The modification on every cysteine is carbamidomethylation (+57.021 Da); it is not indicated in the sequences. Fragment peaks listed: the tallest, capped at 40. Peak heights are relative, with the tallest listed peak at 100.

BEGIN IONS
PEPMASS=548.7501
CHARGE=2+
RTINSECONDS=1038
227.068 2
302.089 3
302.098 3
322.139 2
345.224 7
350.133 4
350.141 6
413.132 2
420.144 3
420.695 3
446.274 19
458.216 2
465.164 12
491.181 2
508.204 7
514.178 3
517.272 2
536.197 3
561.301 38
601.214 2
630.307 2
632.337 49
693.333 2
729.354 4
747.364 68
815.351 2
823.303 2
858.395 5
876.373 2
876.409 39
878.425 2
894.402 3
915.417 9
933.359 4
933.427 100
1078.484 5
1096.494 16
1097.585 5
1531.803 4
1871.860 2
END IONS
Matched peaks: 345.22 is y3 +AVR | 446.27 is y4 +T | 561.30 is y5 +D | 632.34 is y6 +A | 747.36 is y7 +D | 876.41 is y8 +E | 933.43 is y9 +G | 350.13 is b3 +YGE | 465.16 is b4 +D | 536.20 is b5 +A | 823.30 is b8 +DTA | 729.35 is y7-H2O | 858.40 is y8-H2O | 915.42 is y9-H2O | 458.22 is y9-H2O^2 | 322.14 is a3 | 508.20 is a5 | 1096.49 is prec | 302.10 is GED internal
Assignment: YGEDADTAVR
Assignment confidence: high, 99%
Chemical formula: C45H69N13O19
Theoretical neutral mass: 1095.4833 Da
Mass error: +2.2 ppm
Matched intensity: 87%
Cleavages seen: 8 of 9
Precursor neutral mass: 1095.486 Da

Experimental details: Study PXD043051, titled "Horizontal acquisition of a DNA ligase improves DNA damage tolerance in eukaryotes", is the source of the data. Sample origin: Adineta vaga. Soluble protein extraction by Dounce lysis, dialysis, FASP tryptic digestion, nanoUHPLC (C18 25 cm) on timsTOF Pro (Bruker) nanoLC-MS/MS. Sample details: material: whole animal soluble protein extract. Cleaved with trypsin. Measurements were performed with timsTOF Pro as the instrument.